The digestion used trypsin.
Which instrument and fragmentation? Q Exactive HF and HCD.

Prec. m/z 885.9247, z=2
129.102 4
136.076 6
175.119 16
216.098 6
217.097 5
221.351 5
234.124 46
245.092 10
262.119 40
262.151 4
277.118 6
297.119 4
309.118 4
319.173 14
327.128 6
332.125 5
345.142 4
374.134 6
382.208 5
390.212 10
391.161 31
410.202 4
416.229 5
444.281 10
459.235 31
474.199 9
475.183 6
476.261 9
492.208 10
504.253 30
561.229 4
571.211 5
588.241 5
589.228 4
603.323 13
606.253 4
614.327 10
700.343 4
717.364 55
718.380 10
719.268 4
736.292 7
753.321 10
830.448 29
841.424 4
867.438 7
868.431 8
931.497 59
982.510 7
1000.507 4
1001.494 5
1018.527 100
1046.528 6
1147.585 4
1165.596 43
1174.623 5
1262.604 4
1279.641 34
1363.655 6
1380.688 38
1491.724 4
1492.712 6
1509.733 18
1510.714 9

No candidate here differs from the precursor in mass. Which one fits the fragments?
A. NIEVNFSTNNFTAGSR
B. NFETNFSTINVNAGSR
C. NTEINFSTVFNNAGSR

B - NFETNFSTINVNAGSR.

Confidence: almost certain
Peak identities:
m/z 1018.527: y10
m/z 931.497: y9
m/z 717.364: y7
m/z 234.124: a2
m/z 1165.596: y11
m/z 262.119: b2
m/z 1380.688: y13
m/z 1279.641: y12
m/z 391.161: b3
m/z 504.253: y5
m/z 830.448: y8
m/z 1509.733: y14
m/z 175.119: y1
m/z 319.173: y3
m/z 603.323: y6
m/z 753.321: b6
m/z 492.208: b4
m/z 390.212: y4
m/z 245.092: b2-NH3
m/z 474.199: b4-H2O
m/z 736.292: b6-NH3
m/z 327.128: int. ETN-H2O
m/z 374.134: b3-NH3
m/z 1492.712: y14-NH3
m/z 475.183: b4-NH3
m/z 216.098: int. TN
m/z 277.118: int. FE
m/z 588.241: b5-H2O
m/z 1001.494: y10-NH3
m/z 1262.604: y12-NH3
m/z 589.228: b5-NH3
m/z 262.151: y2
m/z 700.343: y7-NH3
m/z 1491.724: y14-H2O
m/z 345.142: int. ETN
m/z 1147.585: y11-H2O
m/z 606.253: b5